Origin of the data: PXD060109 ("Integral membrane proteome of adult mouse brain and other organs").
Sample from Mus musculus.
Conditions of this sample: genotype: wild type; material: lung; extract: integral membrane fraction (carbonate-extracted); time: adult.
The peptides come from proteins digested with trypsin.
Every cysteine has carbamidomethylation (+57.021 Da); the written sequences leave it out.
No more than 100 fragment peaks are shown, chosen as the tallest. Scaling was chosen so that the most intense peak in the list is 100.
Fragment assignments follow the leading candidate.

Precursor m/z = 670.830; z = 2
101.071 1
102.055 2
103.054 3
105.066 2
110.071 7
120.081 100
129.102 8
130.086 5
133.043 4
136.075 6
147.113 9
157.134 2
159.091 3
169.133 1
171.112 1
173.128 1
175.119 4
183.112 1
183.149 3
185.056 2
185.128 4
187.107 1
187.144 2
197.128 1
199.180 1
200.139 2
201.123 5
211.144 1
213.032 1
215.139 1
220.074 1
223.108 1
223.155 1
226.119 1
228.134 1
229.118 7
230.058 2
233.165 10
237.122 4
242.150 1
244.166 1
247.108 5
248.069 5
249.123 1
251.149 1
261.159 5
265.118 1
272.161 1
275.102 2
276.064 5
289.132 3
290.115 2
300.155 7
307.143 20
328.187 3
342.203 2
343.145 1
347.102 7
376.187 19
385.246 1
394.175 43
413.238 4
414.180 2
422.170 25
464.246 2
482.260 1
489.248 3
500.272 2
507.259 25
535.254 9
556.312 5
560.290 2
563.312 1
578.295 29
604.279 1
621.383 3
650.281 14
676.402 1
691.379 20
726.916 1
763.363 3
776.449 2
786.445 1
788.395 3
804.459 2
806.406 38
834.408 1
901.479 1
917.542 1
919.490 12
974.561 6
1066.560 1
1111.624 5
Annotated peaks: 147.113: y1 +K | 307.143: y2 +C | 394.175: y3 +S | 507.259: y4 +L | 578.295: y5 +A | 691.379: y6 +L | 806.406: y7 +D | 919.490: y8 +L | 1066.560: y9 +F | 275.102: b2 +[Gln->pyro-Glu]-QY | 422.170: b3 +F | 535.254: b4 +L | 650.281: b5 +D | 763.363: b6 +L | 834.408: b7 +A | 129.102: y1-H2O | 130.086: y1-NH3 | 289.132: y2-H2O | 290.115: y2-NH3 | 489.248: y4-H2O | 560.290: y5-H2O | 788.395: y7-H2O | 901.479: y8-H2O | 247.108: a2 | 157.134: internal LA-CO | 173.128: internal LS-CO | 183.112: internal LS-H2O | 185.128: internal LA | 201.123: internal LS | 220.074: internal SC-CO | 229.118: internal LD | 230.058: internal SC-H2O | 233.165: internal FL-CO | 248.069: internal SC | 261.159: internal FL | 272.161: internal ALS | 300.155: internal DLA | 342.203: internal LDL | 376.187: internal FLD | 385.246: internal LALS | 413.238: internal LDLA | 101.071: imm(Q) | 120.081: imm(F) | 133.043: imm(C(cam)) | 136.075: imm(Y)
Top hit: [Gln->pyro-Glu]-QYFLDLALSCK (confidence 0.99)
Monoisotopic mass: 1339.6482 Da
Cleavages seen: 9 of 10
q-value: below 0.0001
Organism: Mus musculus